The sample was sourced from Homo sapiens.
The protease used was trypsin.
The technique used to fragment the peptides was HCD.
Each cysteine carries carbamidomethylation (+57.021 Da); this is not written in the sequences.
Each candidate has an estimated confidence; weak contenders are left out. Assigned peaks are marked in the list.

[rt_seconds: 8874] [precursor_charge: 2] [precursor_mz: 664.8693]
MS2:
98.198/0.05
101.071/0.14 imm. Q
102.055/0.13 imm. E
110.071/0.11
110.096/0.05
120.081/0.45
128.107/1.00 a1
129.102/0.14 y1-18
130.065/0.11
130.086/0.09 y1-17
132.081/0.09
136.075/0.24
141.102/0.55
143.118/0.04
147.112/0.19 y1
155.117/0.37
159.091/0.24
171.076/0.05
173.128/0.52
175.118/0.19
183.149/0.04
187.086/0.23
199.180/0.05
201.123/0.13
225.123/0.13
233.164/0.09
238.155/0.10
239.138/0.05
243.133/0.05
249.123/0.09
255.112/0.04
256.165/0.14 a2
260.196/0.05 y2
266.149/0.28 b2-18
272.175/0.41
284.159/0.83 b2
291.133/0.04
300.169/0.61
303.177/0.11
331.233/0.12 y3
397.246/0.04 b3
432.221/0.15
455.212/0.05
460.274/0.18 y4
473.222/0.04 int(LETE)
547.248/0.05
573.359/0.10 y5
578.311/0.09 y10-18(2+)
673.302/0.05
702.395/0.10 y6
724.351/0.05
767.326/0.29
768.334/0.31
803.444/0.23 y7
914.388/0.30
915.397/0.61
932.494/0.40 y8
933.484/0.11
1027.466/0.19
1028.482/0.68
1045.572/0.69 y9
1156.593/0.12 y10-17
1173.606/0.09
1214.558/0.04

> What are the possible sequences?
[Acetyl]-LQLETEIEALK (0.99)

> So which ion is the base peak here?
The signal at m/z 128.107 is annotated a1: the first residue (L), charge 1+, minus CO.

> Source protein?
Keratin, type I cytoskeletal 18 (KRT18, P05783), residues 197 to 207.

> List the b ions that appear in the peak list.
b2 and b3.

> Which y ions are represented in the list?
y1, y2, y3, y4, y5, y6, y7, y8 and y9.